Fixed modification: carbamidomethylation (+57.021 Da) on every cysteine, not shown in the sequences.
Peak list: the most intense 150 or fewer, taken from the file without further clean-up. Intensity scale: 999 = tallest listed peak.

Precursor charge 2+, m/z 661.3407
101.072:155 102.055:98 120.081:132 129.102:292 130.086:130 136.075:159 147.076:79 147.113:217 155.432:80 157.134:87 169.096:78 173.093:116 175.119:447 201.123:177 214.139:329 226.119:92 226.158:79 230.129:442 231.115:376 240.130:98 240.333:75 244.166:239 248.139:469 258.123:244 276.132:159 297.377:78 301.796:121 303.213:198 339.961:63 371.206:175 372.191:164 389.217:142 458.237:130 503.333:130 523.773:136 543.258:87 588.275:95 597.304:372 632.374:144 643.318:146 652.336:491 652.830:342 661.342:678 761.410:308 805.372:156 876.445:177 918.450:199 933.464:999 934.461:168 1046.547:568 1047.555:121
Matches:
1) QFLGDEETVRK	secure
Mods: none | Elemental formula: C57H92N16O20 | Theoretical neutral mass: 1320.6674 Da | Precursor error: -0.4 ppm | Explained intensity: 68% | Cleavages seen: 9 of 10 | Specificity: one end was not made by the enzyme | Residues the ladder does not order: T8-V9
Peak annotations: y(1) at 147.11; y(2) at 303.21; y(4) at 503.33; y(5) at 632.37; y(6) at 761.41; y(7) at 876.45; y(8) at 933.46; y(9) at 1046.55; y(9) 2+ at 523.77; y(10) 2+ at 597.30; b(2) at 276.13; b(3) at 389.22; y(1)-H2O at 129.10; y(1)-NH3 at 130.09; y(8)-H2O 2+ at 458.24; b(2)-H2O at 258.12; b(3)-H2O at 371.21; b(3)-NH3 at 372.19; b(5)-H2O at 543.26; a(1) at 101.07; a(2) at 248.14; parent-H2O 2+ at 652.34; parent-NH3 2+ at 652.83; parent 2+ at 661.34; internal TV at 201.12; E immonium at 102.06; F immonium at 120.08; y(8) isotope at 934.46; y(9) isotope at 1047.56

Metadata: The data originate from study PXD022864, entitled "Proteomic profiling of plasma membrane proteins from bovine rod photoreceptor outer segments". The study's record names Bos taurus and Mus musculus. Experimental condition: material: retina serial section; section number: 6. The peptides come from proteins digested with trypsin. How were the spectra acquired? On Q Exactive HF, using HCD.